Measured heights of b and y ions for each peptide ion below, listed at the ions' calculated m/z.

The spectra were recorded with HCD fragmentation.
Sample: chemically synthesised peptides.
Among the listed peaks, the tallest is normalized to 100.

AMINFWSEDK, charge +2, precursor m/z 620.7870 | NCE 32
147.113 23 y1
203.085 71 b2
262.140 19 y2
316.169 8 b3
391.182 10 y3
406.185 2 y6^2+
430.212 3 b4
478.214 60 y4
577.280 4 b5
585.268 2 y9^2+
664.294 57 y5
811.362 56 y6
925.405 100 y7
1038.489 67 y8
1169.530 3 y9

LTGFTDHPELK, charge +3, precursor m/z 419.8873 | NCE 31
147.113 42 y1
215.139 33 b2
243.650 4 y4^2+
260.197 53 y2
312.179 9 y5^2+
369.693 4 y6^2+
389.239 6 y3
420.217 95 y7^2+
486.292 70 y4
493.751 37 y8^2+
522.261 100 y9^2+
572.785 80 y10^2+
623.351 29 y5
738.378 26 y6
839.426 56 y7
869.415 5 b8
986.494 9 y8
998.458 7 b9
1043.516 5 y9

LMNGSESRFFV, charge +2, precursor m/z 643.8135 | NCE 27
118.086 5 y1
245.132 26 b2
585.274 5 b10^2+
587.271 6 y10^2+
655.356 12 y5
784.399 15 y6
871.431 14 y7
928.452 31 y8
1042.495 100 y9
1173.536 14 y10

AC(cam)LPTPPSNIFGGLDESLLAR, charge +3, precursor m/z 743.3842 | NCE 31
175.119 11 y1
232.075 21 b2
246.156 11 y2
345.159 6 b3
359.240 10 y3
472.324 9 y4
559.356 29 y5
589.314 3 y11^2+
640.312 1 b6
688.399 40 y6
803.426 69 y7
843.446 8 y16^2+
916.510 13 y8
938.440 4 b9
973.531 30 y9
1030.553 100 y10
1051.524 2 b10
1177.621 38 y11
1290.705 2 y12
1588.833 2 y15

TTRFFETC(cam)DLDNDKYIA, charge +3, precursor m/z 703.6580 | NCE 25
203.103 1 b2
203.139 11 y2
359.204 3 b3
366.202 1 y3
391.695 2 b6^2+
419.701 1 y7^2+
442.219 4 b7^2+
476.243 1 y8^2+
494.297 1 y4
506.272 2 b4
522.234 3 b8^2+
579.748 11 b9^2+
609.324 2 y5
653.341 8 b5
693.803 2 b11^2+
723.367 4 y6
750.825 1 b12^2+
782.383 17 b6
808.338 6 b13^2+
838.394 13 y7
872.386 23 b14^2+
883.431 10 b7
951.478 4 y8
953.917 100 b15^2+
953.936 100 y15^2+
1010.459 15 b16^2+
1043.462 3 b8
1066.505 4 y9
1158.488 12 b9
1226.536 2 y10
1271.573 4 b10
1386.599 3 b11
1500.642 2 b12
1615.669 2 b13

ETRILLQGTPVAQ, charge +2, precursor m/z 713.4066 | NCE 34
147.076 70 y1
218.114 100 y2
231.098 1 b2
317.182 3 y3
363.729 1 b6^2+
387.199 8 b3
414.235 55 y4
427.758 5 b7^2+
456.269 4 b8^2+
500.283 4 b4
506.793 4 b9^2+
515.282 2 y5
555.319 2 b10^2+
572.304 1 y6
604.854 1 b11^2+
613.367 10 b5
640.372 1 b12^2+
700.362 1 y7
726.451 13 b6
813.446 1 y8
854.509 14 b7
911.531 7 b8
1012.579 31 b9
1039.615 1 y10
1109.631 1 b10
1195.716 1 y11
1208.700 14 b11
1279.737 9 b12

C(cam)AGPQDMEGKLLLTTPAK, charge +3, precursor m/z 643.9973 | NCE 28
147.113 11 y1
232.075 29 b2
289.096 18 b3
315.203 29 y3
416.250 6 y4
517.298 13 y5
594.263 7 b11^2+
630.382 21 y6
651.378 9 y12^2+
708.892 8 y13^2+
743.466 18 y7
821.448 31 y15^2+
849.958 100 y16^2+
856.550 14 y8
885.477 16 y17^2+
1041.667 4 y10